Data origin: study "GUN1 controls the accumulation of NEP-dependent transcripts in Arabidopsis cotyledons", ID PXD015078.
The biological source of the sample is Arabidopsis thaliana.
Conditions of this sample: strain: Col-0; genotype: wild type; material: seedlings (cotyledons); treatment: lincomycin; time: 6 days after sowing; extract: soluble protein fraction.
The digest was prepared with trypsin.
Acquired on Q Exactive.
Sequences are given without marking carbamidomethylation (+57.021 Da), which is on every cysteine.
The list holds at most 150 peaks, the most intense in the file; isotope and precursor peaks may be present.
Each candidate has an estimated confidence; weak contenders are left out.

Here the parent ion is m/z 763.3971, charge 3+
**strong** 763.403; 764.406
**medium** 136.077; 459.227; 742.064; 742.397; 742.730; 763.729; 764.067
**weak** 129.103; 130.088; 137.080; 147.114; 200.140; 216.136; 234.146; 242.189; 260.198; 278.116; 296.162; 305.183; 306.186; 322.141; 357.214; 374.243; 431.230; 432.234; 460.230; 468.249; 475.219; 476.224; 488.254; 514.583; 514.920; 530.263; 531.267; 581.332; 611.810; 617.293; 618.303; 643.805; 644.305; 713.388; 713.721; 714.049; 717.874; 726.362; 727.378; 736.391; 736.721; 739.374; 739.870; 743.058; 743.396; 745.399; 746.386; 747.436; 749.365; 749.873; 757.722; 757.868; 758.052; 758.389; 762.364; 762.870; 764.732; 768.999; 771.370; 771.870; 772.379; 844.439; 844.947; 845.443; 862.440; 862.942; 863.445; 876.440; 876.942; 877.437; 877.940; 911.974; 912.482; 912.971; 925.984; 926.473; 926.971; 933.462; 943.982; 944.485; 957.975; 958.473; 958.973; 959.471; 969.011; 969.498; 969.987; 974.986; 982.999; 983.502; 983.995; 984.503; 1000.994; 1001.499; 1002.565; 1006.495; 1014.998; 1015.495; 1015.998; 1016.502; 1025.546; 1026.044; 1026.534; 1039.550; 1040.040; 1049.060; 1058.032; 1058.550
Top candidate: RGHVFEEM[Oxidation]QRPGTPLYNIK (probable, 90%)
Molecular formula: C101H158N30O29S; Precursor error: +7.1 ppm; Share of listed intensity explained: 30%; Backbone bonds with an ion: 8 of 18
Annotation:
147.11  y1+
260.20  y2+
374.24  y3+
747.44  y6+
1002.57  y9+
969.50  y16++
726.36  b6+
643.81  b10++
771.37  b13++
876.44  b15++
957.98  b16++
1015.00  b17++
129.10  y1-H2O+
130.09  y1-NH3+
242.19  y2-H2O+
357.21  y3-NH3+
1058.03  y18-NH3++
1006.50  b17-NH3++
742.06  precursor-CH4SO+++
757.72  precursor-NH3+++
488.25  int PLYN
136.08  Y immonium
137.08  Y immonium iso1
644.31  b10++ iso1
742.40  precursor-CH4SO+++ iso1
742.73  precursor-CH4SO+++ iso2
743.06  precursor-CH4SO+++ iso3
758.05  precursor-NH3+++ iso1
758.39  precursor-NH3+++ iso2
771.87  b13++ iso1
876.94  b15++ iso1
877.44  b15++ iso2
877.94  b15++ iso3
958.47  b16++ iso1
958.97  b16++ iso2
959.47  b16++ iso3
1015.50  b17++ iso1
1016.00  b17++ iso2
1016.50  b17++ iso3